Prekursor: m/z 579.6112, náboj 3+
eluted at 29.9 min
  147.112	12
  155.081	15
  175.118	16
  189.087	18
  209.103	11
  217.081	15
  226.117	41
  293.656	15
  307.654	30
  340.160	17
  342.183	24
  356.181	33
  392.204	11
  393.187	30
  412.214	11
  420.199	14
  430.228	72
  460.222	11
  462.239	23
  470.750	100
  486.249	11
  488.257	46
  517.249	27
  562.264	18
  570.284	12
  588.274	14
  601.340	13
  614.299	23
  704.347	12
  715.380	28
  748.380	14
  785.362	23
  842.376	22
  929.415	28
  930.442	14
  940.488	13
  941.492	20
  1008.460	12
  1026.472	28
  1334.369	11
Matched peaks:
m/z 147.11: y1 +K
m/z 430.23: y4 +PGE
m/z 785.36: y7 +PEE
m/z 393.19: y7++
m/z 842.38: y8 +G
m/z 929.42: y9 +S
m/z 1026.47: y10 +P
m/z 562.26: y11++ +P
m/z 155.08: b2 +GP
m/z 420.20: b4 +QH
m/z 517.25: b5 +P
m/z 614.30: b6 +P
m/z 307.65: b6++
m/z 356.18: b7++ +P
m/z 412.21: y4-H2O
m/z 1008.46: y10-H2O
m/z 392.20: a4
m/z 226.12: internal PQ
Possible identities:
1. GPQHPPPPSGPEEPGEK (0.99)
Mods: none
Calculated mass: 1735.8166 Da
Bond coverage: 10 of 16

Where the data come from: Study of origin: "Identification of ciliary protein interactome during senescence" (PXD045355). This sample is of Homo sapiens origin. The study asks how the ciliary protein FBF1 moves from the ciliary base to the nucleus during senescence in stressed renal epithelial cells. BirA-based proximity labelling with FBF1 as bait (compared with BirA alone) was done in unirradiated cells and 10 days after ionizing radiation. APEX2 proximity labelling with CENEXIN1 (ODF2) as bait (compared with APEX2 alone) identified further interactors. Sample conditions: strain: RPTEC/TERT1; material: renal proximal tubular epithelial cells; genotype: APEX2 only; extract: streptavidin enrichment of biotinylated proteins. Proteins were subjected to digestion with trypsin. MS instrument: Q Exactive.